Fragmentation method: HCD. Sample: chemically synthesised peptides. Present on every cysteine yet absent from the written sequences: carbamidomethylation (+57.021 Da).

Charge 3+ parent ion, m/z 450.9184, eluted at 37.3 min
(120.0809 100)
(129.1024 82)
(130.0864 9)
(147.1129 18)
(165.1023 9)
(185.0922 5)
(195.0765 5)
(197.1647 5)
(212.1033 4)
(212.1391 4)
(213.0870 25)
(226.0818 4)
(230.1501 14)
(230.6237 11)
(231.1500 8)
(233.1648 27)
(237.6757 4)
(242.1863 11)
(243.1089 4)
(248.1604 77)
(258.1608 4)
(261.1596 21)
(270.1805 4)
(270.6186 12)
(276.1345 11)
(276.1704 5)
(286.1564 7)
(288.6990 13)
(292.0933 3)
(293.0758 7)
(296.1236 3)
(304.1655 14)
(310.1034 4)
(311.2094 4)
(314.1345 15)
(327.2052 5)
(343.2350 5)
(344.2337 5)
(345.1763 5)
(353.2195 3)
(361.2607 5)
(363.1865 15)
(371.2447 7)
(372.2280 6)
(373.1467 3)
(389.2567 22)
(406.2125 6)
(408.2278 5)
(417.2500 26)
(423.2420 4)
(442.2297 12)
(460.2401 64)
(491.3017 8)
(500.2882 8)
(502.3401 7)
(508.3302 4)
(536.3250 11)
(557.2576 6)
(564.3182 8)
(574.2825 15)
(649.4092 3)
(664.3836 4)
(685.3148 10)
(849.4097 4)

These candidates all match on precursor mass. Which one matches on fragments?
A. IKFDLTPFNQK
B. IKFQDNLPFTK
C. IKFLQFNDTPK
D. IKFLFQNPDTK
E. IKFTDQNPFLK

Select D (IKFLFQNPDTK).

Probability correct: 0.99
Peak identities: imm. F 120.0809, y1-H2O 129.1024, y2 248.1604, y4 460.2401, internal FL-CO 233.1648, internal PD 213.0870, b3 389.2567, internal FL 261.1596, y1 147.1129, y3 363.1865, y5 574.2825, internal PDT 314.1345, y2-H2O 230.1501, y4-H2O 442.2297, internal FQ 276.1345, y4 2+ 230.6237, b2 242.1863, internal KFLF 536.3250, y6-NH3 685.3148, y1-NH3 130.0864, b4 502.3401, b3-H2O 371.2447, y5-NH3 557.2576, b3-NH3 372.2280, a3 361.2607, y3-H2O 345.1763, internal PD-CO 185.0922, internal KF 276.1704, internal FLF 408.2278, internal NP 212.1033, y7 849.4097, internal QN 243.1089, internal PDT-H2O 296.1236, b5 649.4092